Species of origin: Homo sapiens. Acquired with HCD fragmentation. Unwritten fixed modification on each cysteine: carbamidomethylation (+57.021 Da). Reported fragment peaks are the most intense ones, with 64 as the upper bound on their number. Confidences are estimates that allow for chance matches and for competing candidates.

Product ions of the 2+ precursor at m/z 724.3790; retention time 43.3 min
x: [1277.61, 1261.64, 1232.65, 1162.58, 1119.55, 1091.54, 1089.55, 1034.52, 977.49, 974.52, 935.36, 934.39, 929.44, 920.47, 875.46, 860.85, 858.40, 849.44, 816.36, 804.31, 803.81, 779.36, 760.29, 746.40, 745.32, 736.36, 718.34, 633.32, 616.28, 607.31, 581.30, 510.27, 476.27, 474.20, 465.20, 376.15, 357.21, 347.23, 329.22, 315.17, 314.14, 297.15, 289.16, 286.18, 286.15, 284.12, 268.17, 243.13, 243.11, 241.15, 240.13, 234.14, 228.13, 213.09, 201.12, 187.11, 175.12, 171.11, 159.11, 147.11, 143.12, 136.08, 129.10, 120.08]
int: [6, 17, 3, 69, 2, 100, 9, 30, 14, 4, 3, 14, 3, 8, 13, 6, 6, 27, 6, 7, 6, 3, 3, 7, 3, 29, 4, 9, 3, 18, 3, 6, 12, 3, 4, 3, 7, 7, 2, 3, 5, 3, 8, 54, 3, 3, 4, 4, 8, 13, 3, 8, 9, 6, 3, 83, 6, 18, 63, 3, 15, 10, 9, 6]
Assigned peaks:
m/z 147.11: y1 +K
m/z 234.14: y2 +S
m/z 347.23: y3 +L
m/z 476.27: y4 +E
m/z 607.31: y5 +M
m/z 736.36: y6 +E
m/z 849.44: y7 +I
m/z 920.47: y8 +A
m/z 977.49: y9 +G
m/z 1034.52: y10 +G
m/z 1091.54: y11 +G
m/z 1162.58: y12 +A
m/z 1261.64: y13 +V
m/z 187.11: b2 +SV
m/z 286.18: b3 +V
m/z 357.21: b4 +A
m/z 129.10: y1-H2O
m/z 329.22: y3-H2O
m/z 718.34: y6-H2O
m/z 268.17: b3-H2O
m/z 510.27: b7-H2O
m/z 581.30: b8-H2O
m/z 159.11: a2
m/z 143.12: VA-CO internal
m/z 171.11: VA internal
m/z 201.12: LS internal
m/z 228.13: VAG internal
m/z 243.11: AGGG internal
m/z 243.13: IE internal
Likeliest peptide: SVVAGGGAIEMELSK 0.99
Precursor error: +3.2 ppm; Intensity explained: 77%; Source protein: T-complex protein 1 subunit eta (CCT7, Q99832); Species: Homo sapiens; Order not shown by the fragments: S1-V2